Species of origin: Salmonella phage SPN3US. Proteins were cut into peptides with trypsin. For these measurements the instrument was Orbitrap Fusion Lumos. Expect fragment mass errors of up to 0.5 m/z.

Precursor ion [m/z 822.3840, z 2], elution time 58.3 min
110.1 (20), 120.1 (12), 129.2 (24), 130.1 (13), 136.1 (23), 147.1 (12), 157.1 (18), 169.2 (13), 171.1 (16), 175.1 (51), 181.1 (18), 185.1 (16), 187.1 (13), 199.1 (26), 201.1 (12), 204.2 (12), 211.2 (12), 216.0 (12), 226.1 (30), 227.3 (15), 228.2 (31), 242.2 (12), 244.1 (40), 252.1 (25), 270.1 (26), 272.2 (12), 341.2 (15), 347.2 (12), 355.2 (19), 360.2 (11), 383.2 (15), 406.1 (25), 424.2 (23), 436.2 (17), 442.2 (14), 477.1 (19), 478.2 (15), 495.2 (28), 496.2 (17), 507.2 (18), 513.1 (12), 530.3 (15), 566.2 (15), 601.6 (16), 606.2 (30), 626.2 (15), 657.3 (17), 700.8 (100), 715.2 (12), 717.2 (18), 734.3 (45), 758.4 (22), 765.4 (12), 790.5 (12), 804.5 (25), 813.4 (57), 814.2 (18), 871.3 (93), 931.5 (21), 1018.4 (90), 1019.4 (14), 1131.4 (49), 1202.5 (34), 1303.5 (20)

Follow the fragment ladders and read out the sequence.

The precursor appears at m/z 822.3840 with charge 2+; its neutral mass is 1642.753 Da.

y series | from C-terminus | start H2O + H+ (19.018):
y1 175.1: +156.1 = R
y3 347.2: +172.1 = a gap that fits A + T, or D + G (order open)
y4 507.2: +160.0 = C(+57.02)
y5 606.2: +99.0 = V
y6 734.3: +128.1 = K/Q
y7 871.3: +137.0 = H
y8 1018.4: +147.1 = F
y9 1131.4: +113.0 = L/I
y10 1202.5: +71.1 = A
y11 1303.5: +101.0 = T
Going from the last y ion to the whole peptide (MH+): 340.3 = residues not identified by this step

From the N-terminus, the b series, with one proton (1.007) as its origin:
b2 244.1: +243.1 = a gap that fits D + K/Q, or E + N, or G + W, or R + S (order open)
b3 341.2: +97.1 = P
b4 442.2: +101.0 = T
b5 513.1: +70.9 = A
b6 626.2: +113.1 = L/I

These steps get as far as [243.1 Da]PTALFH(K/Q)VC(cam)[172.1 Da]R, leaving the gaps open. Each L may be isoleucine.

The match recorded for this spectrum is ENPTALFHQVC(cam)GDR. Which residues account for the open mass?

243.1 Da is EN, whose residues add up to 243.086.
172.1 Da is GD, whose residues add up to 172.048.
Its calculated mass is 1642.752 Da, and the precursor gives 1642.753.

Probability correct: 99%
Identified fragments: y12(2+) = 700.8, y7 = 871.3, y8 = 1018.4, prec-H2O(2+) = 813.4, y1 = 175.1, y9 = 1131.4, y6 = 734.3, b2 = 244.1, y10 = 1202.5, y5 = 606.2, b5-H2O = 495.2, b4-H2O = 424.2, H immonium = 110.1, y11 = 1303.5, y4 = 507.2, y6-NH3 = 717.2, y1-H2O = 157.1, y7(2+) = 436.2, y10(2+) = 601.6, b6 = 626.2, y9(2+) = 566.2, b3 = 341.2, b4 = 442.2, y8 13C = 1019.4, a2 = 216.0, y3 = 347.2, F immonium = 120.1, b5 = 513.1